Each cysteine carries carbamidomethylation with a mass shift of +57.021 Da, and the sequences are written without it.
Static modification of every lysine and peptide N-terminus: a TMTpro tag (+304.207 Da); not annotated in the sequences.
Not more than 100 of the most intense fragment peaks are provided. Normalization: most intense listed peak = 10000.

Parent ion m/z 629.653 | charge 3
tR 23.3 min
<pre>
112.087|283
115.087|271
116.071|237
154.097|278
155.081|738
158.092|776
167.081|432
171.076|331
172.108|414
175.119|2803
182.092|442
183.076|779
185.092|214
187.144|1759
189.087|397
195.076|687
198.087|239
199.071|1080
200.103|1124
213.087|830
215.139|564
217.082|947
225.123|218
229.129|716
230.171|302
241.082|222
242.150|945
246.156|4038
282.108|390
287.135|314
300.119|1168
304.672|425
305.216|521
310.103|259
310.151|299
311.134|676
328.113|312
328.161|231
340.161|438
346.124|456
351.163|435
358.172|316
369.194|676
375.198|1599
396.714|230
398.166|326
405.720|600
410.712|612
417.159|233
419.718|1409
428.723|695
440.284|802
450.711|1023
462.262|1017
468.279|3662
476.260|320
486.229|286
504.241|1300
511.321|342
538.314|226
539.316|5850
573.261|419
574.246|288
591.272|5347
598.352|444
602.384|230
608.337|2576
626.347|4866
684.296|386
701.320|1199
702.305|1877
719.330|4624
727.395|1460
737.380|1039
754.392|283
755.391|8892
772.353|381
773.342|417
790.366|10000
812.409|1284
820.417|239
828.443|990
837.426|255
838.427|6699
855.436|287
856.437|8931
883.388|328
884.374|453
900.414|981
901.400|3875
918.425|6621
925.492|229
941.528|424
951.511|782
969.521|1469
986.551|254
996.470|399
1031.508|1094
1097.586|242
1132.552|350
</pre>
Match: YASETLQAQSEEAR, probability 99%
Modified residues: only the fixed ones
Calculated mass: 1885.9342 Da
Cleavages seen: 13 of 13
From protein: Pre-mRNA-splicing factor ISY1 homolog (ISY1, Q9ULR0)
Protein positions: 267-280
Species: Homo sapiens
Peak annotations: R-NH3 immonium (112.09), y1-NH3 (158.09), int QA-CO (172.11), y1 (175.12), int TL-CO (187.14), int SE-CO (189.09), int SE-H2O (199.07), int QA (200.10), int TL (215.14), int SE (217.08), y2-NH3 (229.13), int LQ (242.15), y2 (246.16), y5-H2O^2 (287.14), intact tag (305.22), int SEE-H2O (328.11), int QAQ (328.16), int SEE (346.12), y6-H2O^2 (351.16), y3-NH3 (358.17), y3 (375.20), int SEEA (417.16), a1 (440.28), y8-H2O^2 (450.71), b1 (468.28), y4-H2O (486.23), y4 (504.24), a2 (511.32), b2 (539.32), y5-H2O (573.26), y5-NH3 (574.25), y5 (591.27), a3 (598.35), b3-H2O (608.34), b3 (626.35), y6-H2O (701.32), y6-NH3 (702.31), y6 (719.33), a4 (727.40), b4-H2O (737.38), b4 (755.39), y7-H2O (772.35), y7-NH3 (773.34), y7 (790.37), a5 (828.44), b5-H2O (838.43), b5 (856.44), y8-H2O (900.41), y8-NH3 (901.40), y8 (918.43), a6 (941.53), b6-H2O (951.51), b6 (969.52), y9 (1031.51), b7 (1097.59), y10 (1132.55)

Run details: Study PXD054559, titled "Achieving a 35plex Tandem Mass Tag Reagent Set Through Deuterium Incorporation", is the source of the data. Sample species: Homo sapiens. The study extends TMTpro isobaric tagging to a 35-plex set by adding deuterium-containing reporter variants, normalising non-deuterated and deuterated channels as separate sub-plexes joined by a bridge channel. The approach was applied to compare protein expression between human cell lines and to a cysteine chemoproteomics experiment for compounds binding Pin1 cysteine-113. Conditions of this sample: material: cells. Cleaved with trypsin. The method of fragmentation was HCD.